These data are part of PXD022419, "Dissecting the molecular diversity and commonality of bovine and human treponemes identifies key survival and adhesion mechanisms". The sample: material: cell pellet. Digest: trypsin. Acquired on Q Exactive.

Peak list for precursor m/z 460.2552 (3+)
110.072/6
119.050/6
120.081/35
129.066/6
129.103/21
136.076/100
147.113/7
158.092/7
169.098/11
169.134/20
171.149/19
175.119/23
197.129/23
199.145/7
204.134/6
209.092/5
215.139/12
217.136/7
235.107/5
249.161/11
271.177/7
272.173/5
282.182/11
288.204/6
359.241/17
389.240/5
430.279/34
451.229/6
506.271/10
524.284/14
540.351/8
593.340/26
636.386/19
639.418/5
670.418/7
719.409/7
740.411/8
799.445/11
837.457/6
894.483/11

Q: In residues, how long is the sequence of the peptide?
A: Number of residues: 12.

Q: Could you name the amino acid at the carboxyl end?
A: Residue: arginine (R).

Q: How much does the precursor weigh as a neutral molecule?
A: Result 1377.744 Da; calc: (m/z − 1.00728) × 3.

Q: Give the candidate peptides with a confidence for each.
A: EINKGPFYAALR (99%)

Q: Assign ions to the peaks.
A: 120.081 imm(F) | 136.076 imm(Y) | 158.092 y(1)-17 | 175.119 y(1) | 215.139 a(2) | 235.107 internal YA | 271.177 y(2)-17 | 288.204 y(2) | 359.241 y(3) | 430.279 y(4) | 524.284 b(5)-18 | 593.340 y(5) | 740.411 y(6) | 837.457 y(7) | 894.483 y(8)
Looks chimeric with: KLVAQVAPALLEK, 3+, precursor 460.63. Ions: 147.113 y(1) | 389.240 y(3) | 540.351 b(5) | 639.418 b(6) | 670.418 y(6)